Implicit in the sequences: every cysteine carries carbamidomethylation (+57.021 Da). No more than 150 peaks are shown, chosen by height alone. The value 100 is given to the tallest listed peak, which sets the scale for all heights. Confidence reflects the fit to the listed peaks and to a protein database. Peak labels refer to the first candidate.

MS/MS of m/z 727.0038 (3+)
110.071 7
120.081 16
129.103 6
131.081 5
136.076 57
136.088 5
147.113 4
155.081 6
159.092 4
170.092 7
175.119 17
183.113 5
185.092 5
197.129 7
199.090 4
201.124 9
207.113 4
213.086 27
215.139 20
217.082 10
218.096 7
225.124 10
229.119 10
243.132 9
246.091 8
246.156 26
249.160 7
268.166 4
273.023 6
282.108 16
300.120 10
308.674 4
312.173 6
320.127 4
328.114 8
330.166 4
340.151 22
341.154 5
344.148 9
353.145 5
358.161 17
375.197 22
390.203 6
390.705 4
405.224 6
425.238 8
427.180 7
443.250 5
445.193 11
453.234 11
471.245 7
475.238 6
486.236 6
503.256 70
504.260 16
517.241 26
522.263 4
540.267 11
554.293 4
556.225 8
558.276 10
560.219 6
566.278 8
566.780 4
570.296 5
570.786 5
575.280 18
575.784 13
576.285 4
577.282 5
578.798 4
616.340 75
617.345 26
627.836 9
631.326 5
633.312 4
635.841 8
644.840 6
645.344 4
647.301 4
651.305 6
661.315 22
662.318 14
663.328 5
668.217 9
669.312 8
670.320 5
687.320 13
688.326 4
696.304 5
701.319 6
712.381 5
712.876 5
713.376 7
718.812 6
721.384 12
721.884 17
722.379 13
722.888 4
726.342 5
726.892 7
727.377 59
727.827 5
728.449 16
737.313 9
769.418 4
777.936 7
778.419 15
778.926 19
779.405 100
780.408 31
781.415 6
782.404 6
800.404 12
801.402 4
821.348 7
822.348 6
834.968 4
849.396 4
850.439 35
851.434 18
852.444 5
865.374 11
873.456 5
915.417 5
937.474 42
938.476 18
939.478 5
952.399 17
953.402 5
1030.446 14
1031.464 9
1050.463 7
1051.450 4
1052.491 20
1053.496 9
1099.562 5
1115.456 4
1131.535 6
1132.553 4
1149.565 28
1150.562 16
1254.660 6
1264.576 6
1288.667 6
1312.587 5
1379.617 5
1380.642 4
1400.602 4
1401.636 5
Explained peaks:
m/z 175.119: y1 +R
m/z 246.156: y2 +A
m/z 375.197: y3 +E
m/z 503.256: y4 +Q
m/z 616.340: y5 +L
m/z 308.674: y5++
m/z 779.405: y6 +Y
m/z 390.203: y6++
m/z 850.439: y7 +A
m/z 937.474: y8 +S
m/z 1052.491: y9 +D
m/z 1149.565: y10 +P
m/z 575.280: y10++
m/z 1264.576: y11 +D
m/z 1379.617: y12 +D
m/z 243.132: b2 +EL
m/z 358.161: b3 +D
m/z 471.245: b4 +L
m/z 558.276: b5 +S
m/z 687.320: b6 +E
m/z 800.404: b7 +L
m/z 915.417: b8 +D
m/z 1030.446: b9 +D
m/z 1400.602: b13
m/z 486.236: y4-NH3
m/z 1131.535: y10-H2O
m/z 566.278: y10-H2O++
m/z 225.124: b2-H2O
m/z 340.151: b3-H2O
m/z 453.234: b4-H2O
m/z 540.267: b5-H2O
m/z 669.312: b6-H2O
m/z 215.139: a2
m/z 330.166: a3
m/z 443.250: a4
m/z 183.113: internal-LS-H2O
m/z 185.092: internal-DP-CO
m/z 201.124: internal-LS
m/z 213.086: internal-DP
m/z 217.082: internal-SE
m/z 229.119: internal-LD
m/z 282.108: internal-PDS-H2O
m/z 300.120: internal-PDS
m/z 328.114: internal-DDP
m/z 445.193: internal-DLSE
m/z 647.301: internal-PDSAYL
m/z 136.076: imm(Y)
m/z 341.154: b3-H2O M+1
m/z 390.705: y6++ M+1
m/z 504.260: y4 M+1
m/z 566.780: y10-H2O++ M+1
m/z 575.784: y10++ M+1
m/z 576.285: y10++ M+2
m/z 617.345: y5 M+1
m/z 670.320: b6-H2O M+1
m/z 688.326: b6 M+1
m/z 780.408: y6 M+1
m/z 781.415: y6 M+2
m/z 801.402: b7 M+1
m/z 938.476: y8 M+1
m/z 939.478: y8 M+2
m/z 1053.496: y9 M+1
m/z 1150.562: y10 M+1
Rank 1: ELDLSELDDPDSAYLQEAR, very high
PTMs: none
Calculated mass: 2177.9964 Da
Explained intensity: 59%
Bonds covered: 17 of 18
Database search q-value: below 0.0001
Neutral mass: 2177.990 Da
Order not shown by the fragments: E1-L2

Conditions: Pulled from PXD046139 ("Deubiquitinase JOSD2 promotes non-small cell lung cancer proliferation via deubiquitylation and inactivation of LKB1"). Sample source (organism): Homo sapiens. Recorded for this sample: material: cell lysate affinity pull-down. Cleavage enzyme: trypsin. MS/MS on Q Exactive Plus, fragmentation by HCD.